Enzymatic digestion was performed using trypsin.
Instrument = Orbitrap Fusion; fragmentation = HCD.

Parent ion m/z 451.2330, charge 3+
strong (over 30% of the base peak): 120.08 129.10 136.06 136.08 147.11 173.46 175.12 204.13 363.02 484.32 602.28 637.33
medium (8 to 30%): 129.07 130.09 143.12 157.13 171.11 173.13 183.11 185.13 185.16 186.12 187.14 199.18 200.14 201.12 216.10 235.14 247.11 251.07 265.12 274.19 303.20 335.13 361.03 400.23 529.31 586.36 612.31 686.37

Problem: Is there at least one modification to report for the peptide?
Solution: None to report.

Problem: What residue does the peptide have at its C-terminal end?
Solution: Lysine, K.

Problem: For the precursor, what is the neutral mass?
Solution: 1350.677 Da, the result of (m/z minus 1.00728) times 3.

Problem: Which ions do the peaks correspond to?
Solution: y1-H2O 129.10 | y1-NH3 130.09 | imm Y 136.08 | y1 147.11 | b2-NH3 183.11 | y2-H2O 186.12 | b2 200.14 | y2 204.13 | y3 303.20 | int GNY 335.13 | b6 602.28 | y6 637.33

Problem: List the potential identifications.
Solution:
#1 KAEGTDIGNYVGK	almost certain, 99%